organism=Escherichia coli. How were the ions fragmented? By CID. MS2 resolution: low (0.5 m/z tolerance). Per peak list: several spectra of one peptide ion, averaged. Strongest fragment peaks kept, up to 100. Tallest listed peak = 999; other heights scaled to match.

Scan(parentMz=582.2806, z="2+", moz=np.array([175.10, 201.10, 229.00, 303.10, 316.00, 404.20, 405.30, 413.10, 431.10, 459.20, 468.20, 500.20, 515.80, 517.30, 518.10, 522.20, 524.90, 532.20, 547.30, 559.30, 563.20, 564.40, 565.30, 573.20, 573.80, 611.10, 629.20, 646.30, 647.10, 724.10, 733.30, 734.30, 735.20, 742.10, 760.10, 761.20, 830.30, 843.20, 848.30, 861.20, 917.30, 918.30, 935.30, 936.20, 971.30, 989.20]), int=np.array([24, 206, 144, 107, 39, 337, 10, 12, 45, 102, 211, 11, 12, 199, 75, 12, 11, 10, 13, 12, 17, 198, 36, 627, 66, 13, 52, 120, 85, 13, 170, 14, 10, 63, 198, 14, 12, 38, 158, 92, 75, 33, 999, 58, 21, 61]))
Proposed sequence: DISDSELTQR
Match confidence: 99%
PTMs: none
Calculated monoisotopic mass: 1162.5466 Da
Protein match: Universal stress protein F (uspF, P37903)
Residues: 10-19
Taxon: Escherichia coli
Assignments:
175.10,y1
303.10,y2
404.20,y3
517.30,y4
646.30,y5
733.30,y6
848.30,y7
935.30,y8
468.20,y8²⁺
229.00,b2
316.00,b3
431.10,b4
518.10,b5
760.10,b7
861.20,b8
989.20,b9
830.30,y7-H2O
917.30,y8-H2O
459.20,y8-H2O²⁺
413.10,b4-H2O
742.10,b7-H2O
843.20,b8-H2O
971.30,b9-H2O
201.10,a2
573.20,prec-H2O²⁺
405.30,y3 13C
734.30,y6 13C
761.20,b7 13C
936.20,y8 13C